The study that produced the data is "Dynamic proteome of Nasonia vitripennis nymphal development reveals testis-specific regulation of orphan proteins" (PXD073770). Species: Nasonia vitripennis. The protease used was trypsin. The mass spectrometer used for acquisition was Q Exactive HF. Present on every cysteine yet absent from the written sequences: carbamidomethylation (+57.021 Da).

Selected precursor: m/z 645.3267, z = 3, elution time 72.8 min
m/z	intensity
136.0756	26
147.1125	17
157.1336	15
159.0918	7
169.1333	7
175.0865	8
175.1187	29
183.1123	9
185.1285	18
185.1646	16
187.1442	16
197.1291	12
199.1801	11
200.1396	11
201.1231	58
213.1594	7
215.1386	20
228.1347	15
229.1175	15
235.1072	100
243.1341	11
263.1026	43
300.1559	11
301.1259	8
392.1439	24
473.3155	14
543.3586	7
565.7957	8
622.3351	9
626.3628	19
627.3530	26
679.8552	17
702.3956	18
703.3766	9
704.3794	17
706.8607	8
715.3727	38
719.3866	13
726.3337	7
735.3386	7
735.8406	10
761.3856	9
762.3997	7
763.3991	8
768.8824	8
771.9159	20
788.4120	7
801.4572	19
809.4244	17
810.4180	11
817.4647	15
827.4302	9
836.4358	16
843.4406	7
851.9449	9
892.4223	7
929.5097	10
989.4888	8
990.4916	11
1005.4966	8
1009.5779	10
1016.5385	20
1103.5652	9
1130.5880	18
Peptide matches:
- DFEIADLNSQVNDLRGK (0.99)
Chemical formula: C82H132N24O30
Calculated mass: 1932.9541 Da
Explained intensity: 59%
Observed mass: 1932.958 Da
Residues whose order the peaks leave open: D1-F2, N12-D13, L14-G16
Marked peaks:
m/z 235.1072: a2
m/z 201.1231: DL-CO internal
m/z 263.1026: b2
m/z 715.3727: y13++
m/z 392.1439: b3
m/z 771.9159: y14++
m/z 1016.5385: y9
m/z 215.1386: EI-CO internal
m/z 801.4572: y7
m/z 702.3956: y6
m/z 185.1285: IA internal
m/z 1130.5880: y10
m/z 147.1125: y1
m/z 679.8552: y12++
m/z 836.4358: y15++
m/z 229.1175: DL internal
m/z 228.1347: LN internal
m/z 157.1336: IA-CO internal
m/z 473.3155: y4
m/z 200.1396: LN-CO internal
m/z 300.1559: IAD internal
m/z 243.1341: EI internal
m/z 929.5097: y8
m/z 622.3351: y11++
m/z 827.4302: y15-H2O++
m/z 706.8607: y13-NH3++
m/z 565.7957: y10++
m/z 763.3991: y14-NH3++